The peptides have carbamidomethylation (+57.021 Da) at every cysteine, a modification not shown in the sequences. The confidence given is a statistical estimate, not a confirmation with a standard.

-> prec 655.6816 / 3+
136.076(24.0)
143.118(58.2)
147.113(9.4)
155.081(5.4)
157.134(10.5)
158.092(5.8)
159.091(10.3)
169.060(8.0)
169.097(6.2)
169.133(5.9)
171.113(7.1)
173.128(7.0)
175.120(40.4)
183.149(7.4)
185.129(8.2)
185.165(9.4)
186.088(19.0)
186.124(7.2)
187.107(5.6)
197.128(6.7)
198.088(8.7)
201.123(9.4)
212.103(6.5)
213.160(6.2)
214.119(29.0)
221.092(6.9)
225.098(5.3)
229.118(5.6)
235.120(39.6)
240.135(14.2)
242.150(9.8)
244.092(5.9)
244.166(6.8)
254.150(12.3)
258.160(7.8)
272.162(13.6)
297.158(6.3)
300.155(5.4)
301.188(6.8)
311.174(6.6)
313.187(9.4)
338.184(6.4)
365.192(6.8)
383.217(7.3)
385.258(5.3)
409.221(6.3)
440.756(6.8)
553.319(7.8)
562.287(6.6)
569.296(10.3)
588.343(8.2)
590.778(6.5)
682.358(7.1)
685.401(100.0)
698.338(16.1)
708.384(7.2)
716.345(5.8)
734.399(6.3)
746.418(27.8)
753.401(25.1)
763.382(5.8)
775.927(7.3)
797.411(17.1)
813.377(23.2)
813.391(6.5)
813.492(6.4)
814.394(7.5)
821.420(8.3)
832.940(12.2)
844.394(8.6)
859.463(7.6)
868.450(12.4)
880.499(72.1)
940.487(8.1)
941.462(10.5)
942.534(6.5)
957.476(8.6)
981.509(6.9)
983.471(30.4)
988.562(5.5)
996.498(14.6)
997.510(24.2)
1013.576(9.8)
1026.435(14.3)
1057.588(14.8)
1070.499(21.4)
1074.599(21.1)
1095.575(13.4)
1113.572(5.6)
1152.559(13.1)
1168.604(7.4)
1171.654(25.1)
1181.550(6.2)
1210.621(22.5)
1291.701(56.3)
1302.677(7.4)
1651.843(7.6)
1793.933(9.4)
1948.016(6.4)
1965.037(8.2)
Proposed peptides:
  GQLNHLASMAEKPNVSIR, 0.99
Mods: none
Chemical formula: C83H141N27O26S
Calculated monoisotopic mass: 1964.0262 Da
Error: -1.6 ppm
Intensity explained: 19%
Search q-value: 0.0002
Protein match: DUF5753 domain-containing protein (SRIMR7_27735, A0ABY3Z6K0)
Measured neutral mass: 1964.023 Da
Interpreted peaks: 158.092 -> a2+; 169.060 -> b2-NH3+; 175.120 -> y1+; 186.088 -> b2+; 588.343 -> y5+; 685.401 -> y6+; 708.384 -> y13++; 734.399 -> b7+; 813.492 -> y7+; 821.420 -> b8+; 942.534 -> y8+; 1013.576 -> y9+; 1152.559 -> b11+; 1302.677 -> y12+; 1965.037 -> precursor+

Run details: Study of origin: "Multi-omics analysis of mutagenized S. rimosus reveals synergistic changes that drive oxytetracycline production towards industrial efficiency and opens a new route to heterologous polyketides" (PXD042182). This sample is of Streptomyces rimosus subsp. rimosus origin. Experimental condition: material: cells. Digestion: trypsin. Recorded on Q Exactive HF. Fragment peaks have been charge-reduced to 1+ wherever their charge could be determined.